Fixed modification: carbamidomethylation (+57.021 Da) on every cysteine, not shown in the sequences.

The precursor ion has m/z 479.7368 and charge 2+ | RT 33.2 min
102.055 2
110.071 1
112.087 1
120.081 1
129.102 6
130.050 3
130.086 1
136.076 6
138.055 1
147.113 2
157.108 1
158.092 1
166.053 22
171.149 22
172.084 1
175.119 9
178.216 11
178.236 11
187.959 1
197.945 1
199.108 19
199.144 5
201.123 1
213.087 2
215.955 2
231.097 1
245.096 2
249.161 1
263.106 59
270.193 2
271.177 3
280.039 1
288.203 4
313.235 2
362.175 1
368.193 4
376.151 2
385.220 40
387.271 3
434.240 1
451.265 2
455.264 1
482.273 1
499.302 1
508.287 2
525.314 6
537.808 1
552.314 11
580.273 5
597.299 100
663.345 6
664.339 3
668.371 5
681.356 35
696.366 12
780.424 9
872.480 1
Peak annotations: 166.053: y1, 263.106: y2, 362.175: y3, 270.193: b2, 385.220: b3, 482.273: b4, 597.299: b5, 696.366: b6, 102.055: y1-64, 199.108: y2-64, 245.096: y2-18, 368.193: b3-17, 580.273: b5-17, 668.371: a6, 213.087: int(DP), 112.087: imm(R-17)
Best hit: RLDPDVPM(+15.99)
Match probability: 99%
Molecular formula: C40H67N11O14S
Matched intensity: 60%
Bond coverage: 6 of 7
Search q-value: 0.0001
Precursor neutral mass: 957.459 Da
Residues the ladder does not order: R1-L2

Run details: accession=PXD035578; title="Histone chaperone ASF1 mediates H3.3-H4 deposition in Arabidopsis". Organism(s): Arabidopsis thaliana. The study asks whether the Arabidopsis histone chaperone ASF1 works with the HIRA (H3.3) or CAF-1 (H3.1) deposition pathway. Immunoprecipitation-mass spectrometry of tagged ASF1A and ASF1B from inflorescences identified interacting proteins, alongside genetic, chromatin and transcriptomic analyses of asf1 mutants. The protein sample was treated with trypsin for digestion. Fragmentation type: HCD.